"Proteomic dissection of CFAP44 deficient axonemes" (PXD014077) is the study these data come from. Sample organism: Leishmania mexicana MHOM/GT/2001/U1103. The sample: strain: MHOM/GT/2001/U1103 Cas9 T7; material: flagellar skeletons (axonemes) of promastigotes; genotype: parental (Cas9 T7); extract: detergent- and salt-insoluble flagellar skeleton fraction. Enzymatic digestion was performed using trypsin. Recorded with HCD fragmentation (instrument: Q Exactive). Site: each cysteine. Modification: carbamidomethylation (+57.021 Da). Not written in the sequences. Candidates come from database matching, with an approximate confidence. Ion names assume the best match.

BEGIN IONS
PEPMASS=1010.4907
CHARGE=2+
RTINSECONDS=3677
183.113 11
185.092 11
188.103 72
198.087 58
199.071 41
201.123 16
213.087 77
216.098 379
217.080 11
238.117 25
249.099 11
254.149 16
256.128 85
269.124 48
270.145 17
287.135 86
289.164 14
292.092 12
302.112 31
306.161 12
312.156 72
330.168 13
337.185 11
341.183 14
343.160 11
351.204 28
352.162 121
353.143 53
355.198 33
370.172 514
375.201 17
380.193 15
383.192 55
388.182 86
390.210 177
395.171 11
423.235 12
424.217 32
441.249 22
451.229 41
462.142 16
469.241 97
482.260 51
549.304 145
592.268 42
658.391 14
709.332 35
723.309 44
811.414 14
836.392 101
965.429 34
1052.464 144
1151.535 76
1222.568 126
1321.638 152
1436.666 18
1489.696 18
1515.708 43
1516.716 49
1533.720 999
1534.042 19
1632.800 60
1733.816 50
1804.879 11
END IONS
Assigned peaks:
289.16	y2
390.21	y3
592.27	y5
723.31	y6
836.39	y7
965.43	y8
1052.46	y9
1151.54	y10
1222.57	y11
1321.64	y12
1436.67	y13
1533.72	y14
1632.80	y15
1804.88	y17
216.10	b2
287.14	b3
388.18	b4
198.09	b2-H2O
199.07	b2-NH3
269.12	b3-H2O
370.17	b4-H2O
469.24	b5-H2O
188.10	a2
183.11	internal TV-H2O
185.09	internal PD-CO
201.12	internal TV
213.09	internal PD
217.08	internal SE
312.16	internal VPD
330.17	internal SEL
383.19	internal PDVA
482.26	internal PDVAV
Possible sequences:
1. NTATVPDVAVSELMSDTNR 99%
Mods: none
Chemical formula: C82H138N24O33S
Calculated monoisotopic mass: 2018.9579 Da
Share of listed intensity explained: 78%
Taxon: Leishmania mexicana